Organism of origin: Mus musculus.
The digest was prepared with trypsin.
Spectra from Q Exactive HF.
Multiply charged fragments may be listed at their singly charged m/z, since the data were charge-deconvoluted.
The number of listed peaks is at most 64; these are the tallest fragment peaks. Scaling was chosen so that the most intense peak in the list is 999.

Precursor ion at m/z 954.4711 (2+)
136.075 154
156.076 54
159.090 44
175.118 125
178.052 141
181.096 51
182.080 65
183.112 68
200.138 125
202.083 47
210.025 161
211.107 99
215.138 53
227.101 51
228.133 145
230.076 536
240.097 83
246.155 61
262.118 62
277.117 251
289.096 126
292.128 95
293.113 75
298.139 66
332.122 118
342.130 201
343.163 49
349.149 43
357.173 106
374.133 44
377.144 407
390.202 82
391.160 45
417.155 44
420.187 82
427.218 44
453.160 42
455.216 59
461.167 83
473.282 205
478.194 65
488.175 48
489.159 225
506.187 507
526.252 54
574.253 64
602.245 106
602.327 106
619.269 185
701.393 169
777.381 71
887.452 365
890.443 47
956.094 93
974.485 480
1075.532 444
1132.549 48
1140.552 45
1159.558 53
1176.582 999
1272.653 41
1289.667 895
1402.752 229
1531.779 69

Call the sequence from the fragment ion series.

The 2+ precursor at m/z 954.4711 corresponds to a neutral mass of 1906.928 Da.

With water plus a proton (19.018) as the starting point, the y ladder from the C-terminus reads:
y1 175.118: +156.100 = R
y2 246.155: +71.037 = A
y4 473.282: +227.127 = perhaps A + R, or L/I + N, or Q + V (order unknown)
y5 602.327: +129.045 = E
y6 701.393: +99.066 = V
y8 887.452: +186.059 = perhaps A + D, or E + G (order unknown)
y9 974.485: +87.033 = S
y10 1075.532: +101.047 = T
y11 1176.582: +101.050 = T
y12 1289.667: +113.085 = L/I
y13 1402.752: +113.085 = L/I
y14 1531.779: +129.027 = E
Going from the last y ion to the whole peptide (MH+): 376.16 = an unread stretch

b series read N-terminus first; origin at a proton (1.007):
b2 230.076: +229.069 = perhaps D + N (order unknown)
b3 377.144: +147.068 = F
b4 506.187: +129.043 = E
b5 619.269: +113.082 = L/I

Putting the steps together: (229.069 Da)FELLTTS(186.059 Da)VE(227.127 Da)AR. This is not a full sequence. Leu and Ile weigh the same, so both are written L.

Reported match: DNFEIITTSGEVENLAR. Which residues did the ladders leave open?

- DN: calculated 229.070, observed 229.069
- GE: calculated 186.064, observed 186.059
- NL: calculated 227.127, observed 227.127
Whole peptide: calculated 1906.927 Da, measured 1906.928.

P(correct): 99%
Peaks accounted for: 175.118 is y1, 200.138 is internal NL-CO, 202.083 is a2, 215.138 is internal IT, 228.133 is internal NL, 230.076 is b2, 246.155 is y2, 262.118 is internal NF, 277.117 is internal FE, 343.163 is internal VEN, 349.149 is a3, 357.173 is internal ENL, 377.144 is b3, 390.202 is internal FEI, 391.160 is internal NFE, 473.282 is y4, 478.194 is a4, 488.175 is b4-H2O, 489.159 is b4-NH3, 506.187 is b4, 602.245 is b5-NH3, 602.327 is y5, 619.269 is b5, 701.393 is y6, 887.452 is y8, 974.485 is y9, 1075.532 is y10, 1159.558 is y11-NH3, 1176.582 is y11, 1289.667 is y12, 1402.752 is y13, 1531.779 is y14